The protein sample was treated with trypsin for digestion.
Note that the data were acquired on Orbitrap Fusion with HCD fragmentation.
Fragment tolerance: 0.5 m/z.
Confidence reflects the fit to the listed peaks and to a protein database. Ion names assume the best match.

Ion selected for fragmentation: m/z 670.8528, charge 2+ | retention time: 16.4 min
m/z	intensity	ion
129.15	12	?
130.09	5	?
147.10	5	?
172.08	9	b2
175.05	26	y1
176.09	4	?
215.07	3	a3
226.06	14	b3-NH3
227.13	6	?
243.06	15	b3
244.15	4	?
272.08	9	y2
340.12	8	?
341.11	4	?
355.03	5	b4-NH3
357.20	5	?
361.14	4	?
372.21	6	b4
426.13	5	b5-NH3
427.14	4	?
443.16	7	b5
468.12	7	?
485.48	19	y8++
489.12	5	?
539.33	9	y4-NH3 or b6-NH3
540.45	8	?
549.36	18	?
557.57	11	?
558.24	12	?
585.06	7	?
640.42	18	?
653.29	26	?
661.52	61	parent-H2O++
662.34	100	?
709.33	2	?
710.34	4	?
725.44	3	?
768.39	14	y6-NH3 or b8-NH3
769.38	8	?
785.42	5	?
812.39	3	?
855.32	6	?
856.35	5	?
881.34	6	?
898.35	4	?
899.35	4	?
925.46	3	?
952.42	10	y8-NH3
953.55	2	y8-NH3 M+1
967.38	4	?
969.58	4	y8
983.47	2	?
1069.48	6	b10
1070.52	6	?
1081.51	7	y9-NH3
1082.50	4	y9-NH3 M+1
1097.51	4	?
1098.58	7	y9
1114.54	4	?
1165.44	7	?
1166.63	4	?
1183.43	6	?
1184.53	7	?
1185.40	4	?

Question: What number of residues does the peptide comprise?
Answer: Peptide length = 12 residues.

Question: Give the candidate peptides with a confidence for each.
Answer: {"NGAEAITQQRPR": "confident"}

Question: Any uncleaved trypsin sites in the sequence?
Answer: None were missed.

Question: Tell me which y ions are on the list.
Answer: y1, y2, y8 and y9.

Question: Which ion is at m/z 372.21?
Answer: That's b4 at m/z 372.21, in other words the first 4 residues (NGAE), charge 1+.

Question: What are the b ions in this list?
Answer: b2, b3, b4, b5 and b10.